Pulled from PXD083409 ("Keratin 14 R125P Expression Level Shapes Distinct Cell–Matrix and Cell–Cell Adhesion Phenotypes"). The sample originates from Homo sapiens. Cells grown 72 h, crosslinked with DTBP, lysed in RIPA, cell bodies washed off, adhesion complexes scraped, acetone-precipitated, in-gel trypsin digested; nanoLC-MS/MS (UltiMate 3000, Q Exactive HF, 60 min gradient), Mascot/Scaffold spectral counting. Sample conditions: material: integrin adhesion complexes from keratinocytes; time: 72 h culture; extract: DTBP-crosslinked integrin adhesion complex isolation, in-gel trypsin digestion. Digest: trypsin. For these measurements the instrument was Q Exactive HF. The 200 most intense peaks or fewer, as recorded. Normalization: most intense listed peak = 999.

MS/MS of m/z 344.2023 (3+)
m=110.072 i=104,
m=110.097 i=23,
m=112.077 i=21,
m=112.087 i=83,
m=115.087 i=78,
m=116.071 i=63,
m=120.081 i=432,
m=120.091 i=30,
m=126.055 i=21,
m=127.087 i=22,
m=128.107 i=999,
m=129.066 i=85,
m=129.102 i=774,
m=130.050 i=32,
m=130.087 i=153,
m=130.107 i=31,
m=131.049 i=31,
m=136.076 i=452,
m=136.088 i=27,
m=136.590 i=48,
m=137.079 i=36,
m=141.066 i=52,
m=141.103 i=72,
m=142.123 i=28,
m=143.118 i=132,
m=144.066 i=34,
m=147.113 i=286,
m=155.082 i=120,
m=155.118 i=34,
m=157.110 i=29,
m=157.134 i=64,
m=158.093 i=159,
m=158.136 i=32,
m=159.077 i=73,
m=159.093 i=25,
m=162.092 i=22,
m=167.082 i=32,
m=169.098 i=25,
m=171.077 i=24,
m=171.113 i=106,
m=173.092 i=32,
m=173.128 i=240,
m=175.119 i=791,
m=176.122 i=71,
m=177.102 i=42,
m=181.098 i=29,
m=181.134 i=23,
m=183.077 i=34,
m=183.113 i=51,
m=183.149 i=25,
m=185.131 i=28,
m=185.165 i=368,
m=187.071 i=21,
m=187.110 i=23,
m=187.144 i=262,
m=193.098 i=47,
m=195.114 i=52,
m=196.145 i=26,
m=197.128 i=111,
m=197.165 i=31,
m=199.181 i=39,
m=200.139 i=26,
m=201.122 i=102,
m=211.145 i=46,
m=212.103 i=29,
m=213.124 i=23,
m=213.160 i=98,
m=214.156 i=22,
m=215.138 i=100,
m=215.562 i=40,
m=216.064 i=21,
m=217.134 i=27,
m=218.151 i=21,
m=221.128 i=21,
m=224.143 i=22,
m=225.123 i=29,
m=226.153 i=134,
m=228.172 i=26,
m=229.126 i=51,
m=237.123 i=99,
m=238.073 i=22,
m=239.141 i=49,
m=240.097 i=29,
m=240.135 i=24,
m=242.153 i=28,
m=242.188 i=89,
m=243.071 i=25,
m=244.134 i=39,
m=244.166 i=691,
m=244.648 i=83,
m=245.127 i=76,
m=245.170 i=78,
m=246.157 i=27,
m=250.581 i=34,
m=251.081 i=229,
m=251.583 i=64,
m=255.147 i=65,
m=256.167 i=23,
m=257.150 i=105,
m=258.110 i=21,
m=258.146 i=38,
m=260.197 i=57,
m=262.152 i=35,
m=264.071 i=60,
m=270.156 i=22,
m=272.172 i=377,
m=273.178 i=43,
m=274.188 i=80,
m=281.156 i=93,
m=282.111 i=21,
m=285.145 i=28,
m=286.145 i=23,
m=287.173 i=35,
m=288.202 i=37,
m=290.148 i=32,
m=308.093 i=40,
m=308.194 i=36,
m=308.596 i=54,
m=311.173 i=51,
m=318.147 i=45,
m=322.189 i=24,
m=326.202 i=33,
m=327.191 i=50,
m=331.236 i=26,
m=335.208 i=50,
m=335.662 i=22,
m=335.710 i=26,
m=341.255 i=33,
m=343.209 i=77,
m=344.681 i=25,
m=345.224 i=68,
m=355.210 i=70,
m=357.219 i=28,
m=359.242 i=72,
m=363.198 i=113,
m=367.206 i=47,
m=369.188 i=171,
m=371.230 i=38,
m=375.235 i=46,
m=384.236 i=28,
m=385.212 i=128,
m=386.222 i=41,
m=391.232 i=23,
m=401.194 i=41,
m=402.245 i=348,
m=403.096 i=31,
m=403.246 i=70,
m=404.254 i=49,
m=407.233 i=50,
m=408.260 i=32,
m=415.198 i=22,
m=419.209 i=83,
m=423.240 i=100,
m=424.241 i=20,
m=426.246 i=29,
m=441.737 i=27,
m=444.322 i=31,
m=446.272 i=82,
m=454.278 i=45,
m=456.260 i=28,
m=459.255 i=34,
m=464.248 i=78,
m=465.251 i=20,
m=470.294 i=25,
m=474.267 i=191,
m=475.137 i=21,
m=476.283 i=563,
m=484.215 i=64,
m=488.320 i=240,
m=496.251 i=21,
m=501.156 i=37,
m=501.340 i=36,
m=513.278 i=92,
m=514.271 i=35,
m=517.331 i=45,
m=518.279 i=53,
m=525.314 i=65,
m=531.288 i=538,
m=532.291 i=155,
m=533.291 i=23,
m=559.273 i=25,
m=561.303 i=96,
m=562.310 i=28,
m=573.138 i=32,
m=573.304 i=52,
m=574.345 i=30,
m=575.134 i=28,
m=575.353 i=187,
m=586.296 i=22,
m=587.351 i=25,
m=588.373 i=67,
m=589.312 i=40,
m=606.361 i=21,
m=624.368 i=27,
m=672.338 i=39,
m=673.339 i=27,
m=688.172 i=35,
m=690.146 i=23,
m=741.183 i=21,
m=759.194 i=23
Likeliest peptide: LKVEPGYPK - 0.99
Mods: none
Chemical formula: C49H79N11O13
Calculated mass: 1029.5859 Da
Matched intensity: 20%
Source protein: Matrix metalloproteinase-14 (MMP14, P50281)
Residues: 491-499
Taxon: Homo sapiens
Order not shown by the fragments: none
Ion assignments:
129.102	y1-H2O
244.166	y2
136.076	imm(Y)
147.113	y1
130.087	y1-NH3
226.153	y2-H2O
385.212	b7-H2O 2+
561.303	y5
281.156	y5 2+
242.188	b2
464.248	y4
245.170	y2 M+1
407.233	y3
672.338	y6-H2O
137.079	imm(Y) M+1
459.255	y8 2+
341.255	b3
130.107	y1-H2O M+1
562.310	y5 M+1
673.339	y6-H2O M+1
624.368	b6
470.294	b4
606.361	b6-H2O
465.251	y4 M+1